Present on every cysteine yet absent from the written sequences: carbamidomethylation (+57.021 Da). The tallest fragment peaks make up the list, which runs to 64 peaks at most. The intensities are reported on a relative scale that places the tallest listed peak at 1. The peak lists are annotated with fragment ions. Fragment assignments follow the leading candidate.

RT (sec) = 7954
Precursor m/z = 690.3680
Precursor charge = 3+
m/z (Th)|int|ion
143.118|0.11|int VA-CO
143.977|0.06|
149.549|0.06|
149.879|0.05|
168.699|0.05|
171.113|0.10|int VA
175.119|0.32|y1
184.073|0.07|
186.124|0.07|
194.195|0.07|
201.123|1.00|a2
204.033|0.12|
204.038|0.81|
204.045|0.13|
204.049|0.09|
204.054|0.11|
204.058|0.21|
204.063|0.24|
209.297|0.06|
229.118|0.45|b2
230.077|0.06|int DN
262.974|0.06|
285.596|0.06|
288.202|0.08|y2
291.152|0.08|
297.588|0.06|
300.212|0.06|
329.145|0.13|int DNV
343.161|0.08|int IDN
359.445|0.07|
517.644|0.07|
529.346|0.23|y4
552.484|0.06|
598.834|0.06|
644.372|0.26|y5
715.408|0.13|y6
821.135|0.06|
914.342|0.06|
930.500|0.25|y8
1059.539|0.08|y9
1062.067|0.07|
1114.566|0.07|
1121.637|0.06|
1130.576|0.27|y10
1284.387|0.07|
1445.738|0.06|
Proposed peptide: DLIDNVVAVAENTADQLLR
Match probability: 0.99
Could also be: -
Mods: none | Explained intensity: 52% | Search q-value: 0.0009

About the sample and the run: Proteins were cut into peptides with trypsin. These spectra were measured on Q Exactive.